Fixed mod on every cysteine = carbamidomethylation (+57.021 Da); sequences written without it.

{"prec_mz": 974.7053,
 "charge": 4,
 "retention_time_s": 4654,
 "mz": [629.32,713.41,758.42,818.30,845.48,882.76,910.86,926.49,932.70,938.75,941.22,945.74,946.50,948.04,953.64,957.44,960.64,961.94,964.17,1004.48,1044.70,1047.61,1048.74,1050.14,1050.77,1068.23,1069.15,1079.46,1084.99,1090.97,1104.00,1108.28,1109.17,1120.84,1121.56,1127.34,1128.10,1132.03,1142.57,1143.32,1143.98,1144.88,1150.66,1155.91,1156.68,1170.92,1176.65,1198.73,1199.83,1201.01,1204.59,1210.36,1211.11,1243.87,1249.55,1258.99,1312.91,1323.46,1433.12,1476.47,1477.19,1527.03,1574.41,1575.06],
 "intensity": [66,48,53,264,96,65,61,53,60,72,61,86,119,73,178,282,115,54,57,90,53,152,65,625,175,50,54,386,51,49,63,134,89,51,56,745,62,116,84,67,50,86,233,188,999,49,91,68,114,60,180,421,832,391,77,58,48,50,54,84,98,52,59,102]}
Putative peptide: APVYSGSSPVSGYFVDFKEEDSGEWKTTSEAATPNR
Match confidence: confident, 99%
PTMs: none; Mass error: +1.5 ppm; Intensity explained: 33%; Bond coverage: 11 of 35; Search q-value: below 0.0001; Source protein: Myomesin 2 (Myom2, Q14BI5); Precursor neutral mass: 3894.792 Da
Fragment ions: {"629.32": "y6", "758.42": "y7", "818.30": "y15^2 or a9", "845.48": "y8", "946.50": "y9", "1004.48": "y18^2 or a11", "1047.61": "y10", "1048.74": "y10 13C", "1050.14": "y28^3", "1127.34": "y31^3", "1155.91": "y32^3", "1199.83": "y21^2", "1210.36": "y33^3", "1476.47": "y26^2", "1574.41": "y28^2"}

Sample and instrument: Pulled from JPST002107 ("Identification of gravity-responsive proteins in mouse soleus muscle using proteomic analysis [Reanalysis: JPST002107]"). Source species: Mus musculus. Sample details: strain: C57BL/6J; material: soleus muscle; treatment: hypergravity. Proteins were digested with trypsin. Instrument for these spectra: LTQ Orbitrap Elite. Fragment tolerance: 0.5 m/z.